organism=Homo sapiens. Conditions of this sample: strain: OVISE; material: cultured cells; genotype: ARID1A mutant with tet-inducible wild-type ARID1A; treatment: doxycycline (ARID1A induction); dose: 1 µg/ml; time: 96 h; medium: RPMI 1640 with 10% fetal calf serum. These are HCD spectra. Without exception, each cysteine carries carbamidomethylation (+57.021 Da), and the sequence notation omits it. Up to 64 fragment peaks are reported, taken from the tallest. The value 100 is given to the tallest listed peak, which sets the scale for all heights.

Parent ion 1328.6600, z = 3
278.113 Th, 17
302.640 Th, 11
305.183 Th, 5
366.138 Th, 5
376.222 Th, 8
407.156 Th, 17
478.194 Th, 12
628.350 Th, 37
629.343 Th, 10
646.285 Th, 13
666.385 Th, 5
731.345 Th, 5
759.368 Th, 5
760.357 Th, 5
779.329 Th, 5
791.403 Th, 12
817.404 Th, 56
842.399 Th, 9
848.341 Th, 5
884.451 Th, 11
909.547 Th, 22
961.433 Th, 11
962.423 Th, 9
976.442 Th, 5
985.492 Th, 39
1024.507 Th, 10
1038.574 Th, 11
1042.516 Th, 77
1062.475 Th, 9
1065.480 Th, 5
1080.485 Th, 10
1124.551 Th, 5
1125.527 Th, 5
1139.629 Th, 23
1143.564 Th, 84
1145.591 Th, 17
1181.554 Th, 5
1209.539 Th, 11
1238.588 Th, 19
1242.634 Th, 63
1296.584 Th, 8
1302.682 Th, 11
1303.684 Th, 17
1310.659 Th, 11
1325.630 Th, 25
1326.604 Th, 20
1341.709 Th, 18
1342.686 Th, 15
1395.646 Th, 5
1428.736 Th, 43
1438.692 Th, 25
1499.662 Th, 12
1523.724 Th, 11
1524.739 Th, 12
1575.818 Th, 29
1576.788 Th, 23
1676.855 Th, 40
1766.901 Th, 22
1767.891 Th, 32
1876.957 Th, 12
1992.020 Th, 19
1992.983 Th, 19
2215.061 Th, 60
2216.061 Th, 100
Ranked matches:
#1 (ac)-FWLTLHFEGRNYEASVDSLTFSVVTGPAPSQEAGTK [0.90]
Modifications: acetylation on the N-terminus | Chemical formula: C181H267N45O57 | Error: +5.1 ppm | Explained intensity: 44% | Protein match: Protein-glutamine gamma-glutamyltransferase 2 (TGM2, P21980) | Neutral mass: 3982.958 Da | Order not fixed by the main ion series: F1-V16, S18-L19, P27-A28, P29-E32, G34-K36
Peak assignments:
305.183 y3
376.222 y4
817.404 y8
985.492 y10
1042.516 y11
1143.564 y12
1242.634 y13
1341.709 y14
1428.736 y15
1575.818 y16
1676.855 y17
1876.957 y19
1992.020 y20
1992.983 b16
1024.507 y11-H2O
278.113 NY internal
407.156 NYE internal
478.194 NYEA internal